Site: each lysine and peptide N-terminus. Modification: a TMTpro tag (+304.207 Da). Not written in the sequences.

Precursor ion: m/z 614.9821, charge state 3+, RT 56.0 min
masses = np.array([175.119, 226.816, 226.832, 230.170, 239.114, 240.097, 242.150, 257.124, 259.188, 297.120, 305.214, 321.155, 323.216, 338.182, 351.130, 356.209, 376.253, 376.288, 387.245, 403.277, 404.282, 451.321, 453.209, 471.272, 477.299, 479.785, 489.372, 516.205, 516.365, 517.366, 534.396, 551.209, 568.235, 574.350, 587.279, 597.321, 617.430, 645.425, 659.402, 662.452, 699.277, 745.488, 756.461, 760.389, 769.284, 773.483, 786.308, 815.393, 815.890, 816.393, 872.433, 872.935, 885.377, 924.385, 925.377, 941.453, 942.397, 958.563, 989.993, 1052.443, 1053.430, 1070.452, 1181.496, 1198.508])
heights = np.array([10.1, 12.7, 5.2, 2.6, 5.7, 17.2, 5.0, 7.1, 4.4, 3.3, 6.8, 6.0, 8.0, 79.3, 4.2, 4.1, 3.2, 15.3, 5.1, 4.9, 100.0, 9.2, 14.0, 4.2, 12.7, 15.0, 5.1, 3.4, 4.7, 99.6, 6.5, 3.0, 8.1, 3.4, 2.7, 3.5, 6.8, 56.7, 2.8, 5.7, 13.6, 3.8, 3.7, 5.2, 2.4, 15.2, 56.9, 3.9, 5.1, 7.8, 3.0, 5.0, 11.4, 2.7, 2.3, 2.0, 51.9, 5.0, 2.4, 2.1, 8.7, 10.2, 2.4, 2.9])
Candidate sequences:
1. VIQQQGVSMDDYR, probability 0.99
Modifications: only the fixed ones | Calculated mass: 1841.9266 Da | From protein: Survival protein SurA (surA, Q6MRQ7) | Organism: Bdellovibrio bacteriovorus | Precursor neutral mass: 1841.924 Da | Stretches of unproven order: none
Explained peaks:
- y1, 175.12
- y2, 338.18
- y3, 453.21
- y4, 568.24
- y5, 699.28
- y6, 786.31
- y7, 885.38
- y8, 942.40
- y9, 1070.45
- y10, 1198.51
- b1, 404.28
- b2, 517.37
- b3, 645.43
- b4, 773.48
- b6, 958.56
- y2-NH3, 321.16
- y4-NH3, 551.21
- y6-NH3, 769.28
- y8-H2O, 924.39
- y8-NH3, 925.38
- y9-H2O, 1052.44
- y9-NH3, 1053.43
- y10-NH3, 1181.50
- b4-NH3, 756.46
- a1, 376.29
- a2, 489.37
- a3, 617.43
- a4, 745.49
- int(IQ), 242.15
- int(QQ), 257.12
- cleaved tag, 305.21

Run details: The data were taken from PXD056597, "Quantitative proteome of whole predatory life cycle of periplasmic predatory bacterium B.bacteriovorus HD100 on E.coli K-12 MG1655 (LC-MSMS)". Biological source: Bdellovibrio bacteriovorus HD100. Recorded for this sample: strain: HD100 and K-12 MG1655; material: cell pellet; genotype: wild type; medium: Ca/HEPES buffer. Digestion was done with trypsin. Instrument used: Orbitrap Fusion Lumos.